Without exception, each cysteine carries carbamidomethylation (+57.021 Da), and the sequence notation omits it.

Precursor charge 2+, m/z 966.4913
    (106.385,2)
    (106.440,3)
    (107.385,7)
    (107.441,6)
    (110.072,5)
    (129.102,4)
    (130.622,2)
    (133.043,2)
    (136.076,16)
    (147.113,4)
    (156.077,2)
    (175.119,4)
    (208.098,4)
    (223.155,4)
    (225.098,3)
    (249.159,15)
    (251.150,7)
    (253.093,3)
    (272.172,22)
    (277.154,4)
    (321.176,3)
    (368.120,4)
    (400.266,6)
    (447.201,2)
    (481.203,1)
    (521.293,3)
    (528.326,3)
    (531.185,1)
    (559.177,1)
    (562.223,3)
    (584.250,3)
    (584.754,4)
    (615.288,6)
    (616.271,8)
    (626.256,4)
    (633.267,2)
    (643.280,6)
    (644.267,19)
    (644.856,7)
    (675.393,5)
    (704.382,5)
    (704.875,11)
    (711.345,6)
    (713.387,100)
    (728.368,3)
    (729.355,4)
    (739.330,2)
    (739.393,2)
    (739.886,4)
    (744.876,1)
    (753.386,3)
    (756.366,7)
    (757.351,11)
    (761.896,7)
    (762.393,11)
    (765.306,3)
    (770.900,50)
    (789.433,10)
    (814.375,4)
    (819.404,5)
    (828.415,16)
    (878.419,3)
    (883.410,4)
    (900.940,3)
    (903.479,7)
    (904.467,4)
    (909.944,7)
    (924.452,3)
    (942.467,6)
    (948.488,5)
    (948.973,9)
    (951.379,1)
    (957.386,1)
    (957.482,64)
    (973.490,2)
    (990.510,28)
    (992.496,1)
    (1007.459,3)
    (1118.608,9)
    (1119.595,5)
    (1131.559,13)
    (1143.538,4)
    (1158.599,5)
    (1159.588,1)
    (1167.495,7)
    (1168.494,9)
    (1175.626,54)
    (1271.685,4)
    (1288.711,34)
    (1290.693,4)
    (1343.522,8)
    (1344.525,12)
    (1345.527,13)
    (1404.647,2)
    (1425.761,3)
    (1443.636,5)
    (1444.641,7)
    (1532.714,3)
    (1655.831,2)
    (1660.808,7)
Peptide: LYDN(+0.98)HLGKSNNFQKPR
Match confidence: 99%
Other possibilities: n/a
Mods: deamidation on N4
Formula: C85H130N26O26
Calculated mass: 1930.9650 Da
Mass error: +1.6 ppm
Matched intensity: 74%
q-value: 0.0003
Protein match: Myosin-6 (MYH6, P13533)
Organism: Homo sapiens
Measured neutral mass: 1930.968 Da
Fragment ions: 110.07 imm. H | 136.08 imm. Y | 175.12 y1 | 223.16 internal HL-CO | 225.10 internal N(+0.98)H-CO | 249.16 a2 | 251.15 internal HL | 253.09 internal N(+0.98)H | 272.17 y2 | 277.15 b2 | 368.12 internal DN(+0.98)H | 400.27 y3 | 481.20 internal DN(+0.98)HL | 528.33 y4 | 531.19 internal YDN(+0.98)H | 616.27 a5 | 626.26 b5-H2O | 644.27 b5 | 644.86 y11(2+) | 675.39 y5 | 704.38 y12-H2O(2+) | 704.88 y12-NH3(2+) | 713.39 y12(2+) | 729.36 a6 | 757.35 b6 | 761.90 y13-H2O(2+) | 762.39 y13-NH3(2+) | 770.90 y13(2+) | 789.43 y6 | 814.38 b7 | 819.40 y14-H2O(2+) | 828.42 y14(2+) | 900.94 y15-H2O(2+) | 903.48 y7 | 909.94 y15(2+) | 924.45 b8-H2O | 942.47 b8 | 957.48 precursor-H2O(2+) | 973.49 y8-NH3 | 990.51 y8 | 1118.61 y9 | 1143.54 b10 | 1158.60 y10-NH3 | 1175.63 y10 | 1271.69 y11-NH3 | 1288.71 y11 | 1404.65 b12 | 1425.76 y12 | 1532.71 b13 | 1655.83 y14 | 1660.81 b14

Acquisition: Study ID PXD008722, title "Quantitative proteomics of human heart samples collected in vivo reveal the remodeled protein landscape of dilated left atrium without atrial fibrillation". Species: Homo sapiens. The protein sample was treated with trypsin for digestion. Which instrument and fragmentation? Q Exactive and HCD.